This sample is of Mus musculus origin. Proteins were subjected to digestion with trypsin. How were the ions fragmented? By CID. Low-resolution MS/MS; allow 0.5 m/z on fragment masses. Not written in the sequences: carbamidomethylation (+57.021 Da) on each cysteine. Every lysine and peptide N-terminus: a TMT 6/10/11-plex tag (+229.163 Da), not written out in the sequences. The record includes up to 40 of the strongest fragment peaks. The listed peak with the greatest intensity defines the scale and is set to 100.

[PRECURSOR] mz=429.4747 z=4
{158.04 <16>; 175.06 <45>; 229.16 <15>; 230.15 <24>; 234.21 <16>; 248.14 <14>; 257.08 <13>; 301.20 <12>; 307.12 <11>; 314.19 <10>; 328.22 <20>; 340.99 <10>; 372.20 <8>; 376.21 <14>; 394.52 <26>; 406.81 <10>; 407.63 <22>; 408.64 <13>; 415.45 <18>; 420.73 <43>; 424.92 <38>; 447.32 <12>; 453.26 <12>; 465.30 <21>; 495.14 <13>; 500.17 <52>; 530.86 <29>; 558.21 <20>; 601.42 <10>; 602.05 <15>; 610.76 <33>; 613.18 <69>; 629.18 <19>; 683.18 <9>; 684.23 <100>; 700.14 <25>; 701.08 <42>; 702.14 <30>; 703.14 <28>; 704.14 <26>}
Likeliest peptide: AGHCMVTTDHK (prob. 0.99)
Mods: only the fixed ones
Formula: C66[13C]8H121N19[15N]2O21S2
Theoretical neutral mass: 1713.8696 Da
Mass error: +0.0 ppm
Bond coverage: 5 of 10
Species: Mus musculus
Order not fixed by the main ion series: G2-H3, V6-H10
Ion assignments:
ion	m/z
y1 +K	376.21
y6++	465.30
y7++ +M	530.86
y8++ +C	610.76
b1 +A	301.20
b3 +GH	495.14
b4++ +C	328.22
b9++ or y8-H2O++	602.05
p-H2O++++	424.92